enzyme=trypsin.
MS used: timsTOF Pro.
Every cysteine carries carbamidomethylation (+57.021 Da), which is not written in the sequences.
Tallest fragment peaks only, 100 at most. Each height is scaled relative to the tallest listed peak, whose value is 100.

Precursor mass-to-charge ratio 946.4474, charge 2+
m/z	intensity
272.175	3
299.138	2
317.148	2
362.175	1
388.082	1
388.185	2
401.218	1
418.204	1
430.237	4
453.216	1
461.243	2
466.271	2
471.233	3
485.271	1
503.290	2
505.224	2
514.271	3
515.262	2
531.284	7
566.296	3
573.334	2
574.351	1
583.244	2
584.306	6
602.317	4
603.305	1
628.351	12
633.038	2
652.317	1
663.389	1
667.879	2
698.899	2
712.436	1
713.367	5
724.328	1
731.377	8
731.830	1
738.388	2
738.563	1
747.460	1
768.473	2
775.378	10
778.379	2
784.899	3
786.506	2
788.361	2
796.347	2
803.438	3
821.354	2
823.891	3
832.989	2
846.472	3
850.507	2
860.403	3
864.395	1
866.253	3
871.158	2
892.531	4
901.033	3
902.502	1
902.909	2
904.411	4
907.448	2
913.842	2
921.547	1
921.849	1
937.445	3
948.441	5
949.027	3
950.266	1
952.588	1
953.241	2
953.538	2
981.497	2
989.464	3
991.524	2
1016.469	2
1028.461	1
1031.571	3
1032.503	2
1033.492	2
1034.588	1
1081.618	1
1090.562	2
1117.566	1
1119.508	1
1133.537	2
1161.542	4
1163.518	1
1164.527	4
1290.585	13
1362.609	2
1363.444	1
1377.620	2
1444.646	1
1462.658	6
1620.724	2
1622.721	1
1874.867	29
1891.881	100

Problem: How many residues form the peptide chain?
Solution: 17 amino acid residues.

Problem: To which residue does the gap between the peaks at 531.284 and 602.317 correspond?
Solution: It works out to 71.033, which fits alanine (A) (residue mass 71.037).

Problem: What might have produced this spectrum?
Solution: SSAALTAEEQEM(ox)LNEPR (confidence 0.99)

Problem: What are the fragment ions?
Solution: 272.175 (y2 +PR) | 401.218 (y3 +E) | 515.262 (y4 +N) | 628.351 (y5 +L) | 775.378 (y6 +M(ox)) | 904.411 (y7 +E) | 1032.503 (y8 +Q) | 1161.542 (y9 +E) | 1290.585 (y10 +E) | 1462.658 (y12 +TA) | 731.830 (y12++) | 788.361 (y13++ +L) | 823.891 (y14++ +A) | 902.909 (y16++ +SA) | 317.148 (b4) | 430.237 (b5 +L) | 531.284 (b6 +T) | 602.317 (b7 +A) | 860.403 (b9 +EE) | 1377.620 (b13) | 1620.724 (b15 +NE) | 1444.646 (y12-H2O) | 299.138 (b4-H2O) | 584.306 (b7-H2O) | 503.290 (a6) | 937.445 (p-H2O++) | 1891.881 (p)

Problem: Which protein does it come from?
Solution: Electron transfer flavoprotein-ubiquinone oxidoreductase (L914_13662, W2IK50), residues 28 to 44 (not unique: other genes encoding it, 2).